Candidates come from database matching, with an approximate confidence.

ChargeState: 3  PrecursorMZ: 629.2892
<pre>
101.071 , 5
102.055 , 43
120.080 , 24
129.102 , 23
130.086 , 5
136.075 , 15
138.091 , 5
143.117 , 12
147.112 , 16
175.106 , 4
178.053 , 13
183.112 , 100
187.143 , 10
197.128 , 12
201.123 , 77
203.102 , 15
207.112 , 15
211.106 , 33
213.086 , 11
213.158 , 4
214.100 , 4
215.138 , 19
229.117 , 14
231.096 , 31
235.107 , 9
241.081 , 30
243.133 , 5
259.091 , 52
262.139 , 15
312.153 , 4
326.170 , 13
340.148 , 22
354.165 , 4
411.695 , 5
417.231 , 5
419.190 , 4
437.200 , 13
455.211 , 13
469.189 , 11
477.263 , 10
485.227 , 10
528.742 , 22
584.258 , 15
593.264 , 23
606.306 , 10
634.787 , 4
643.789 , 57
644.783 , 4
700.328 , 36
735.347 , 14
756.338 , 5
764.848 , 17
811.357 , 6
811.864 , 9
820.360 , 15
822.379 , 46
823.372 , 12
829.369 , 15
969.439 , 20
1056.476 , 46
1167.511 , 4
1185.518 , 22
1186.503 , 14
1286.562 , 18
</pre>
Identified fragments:
- y1, 147.11
- y2, 262.14
- y4, 477.26
- y5, 606.31
- y6, 735.35
- y7, 822.38
- y7^2+, 411.70
- y8, 969.44
- y8^2+, 485.23
- y9, 1056.48
- y9^2+, 528.74
- y10, 1185.52
- y10^2+, 593.26
- y11, 1286.56
- y11^2+, 643.79
- y12^2+, 700.33
- y13^2+, 764.85
- y14^2+, 829.37
- b2, 229.12
- y1-H2O, 129.10
- y1-NH3, 130.09
- y10-H2O, 1167.51
- y10-H2O^2+, 584.26
- y11-H2O^2+, 634.79
- y13-NH3^2+, 756.34
- y14-H2O^2+, 820.36
- b2-H2O, 211.11
- b3-H2O, 340.15
- b4-H2O, 469.19
- a1, 102.06
- a2, 201.12
- internal LT-CO, 187.14
- internal LT-H2O, 197.13
- internal TE-CO, 203.10
- internal SF-CO, 207.11
- internal TE-H2O, 213.09
- internal LT, 215.14
- internal TE, 231.10
- internal SF, 235.11
- internal EE-H2O, 241.08
- internal EL, 243.13
- internal EE, 259.09
- imm. F, 120.08
Candidate: EVEELTESFSEESKDK (99%)
PTMs: none | Calculated mass: 1884.8476 Da | Error: -1.0 ppm | From protein: Myosin-2 heavy chain (mhcA, P08799)

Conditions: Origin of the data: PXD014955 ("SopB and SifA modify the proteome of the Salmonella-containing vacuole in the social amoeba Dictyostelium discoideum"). The study covers Dictyostelium discoideum and Salmonella enterica subsp. enterica serovar Typhimurium str. 14028S. The sample: fraction: gel slice 1. Protease for the digest: trypsin. Spectra were recorded on Q Exactive using HCD fragmentation.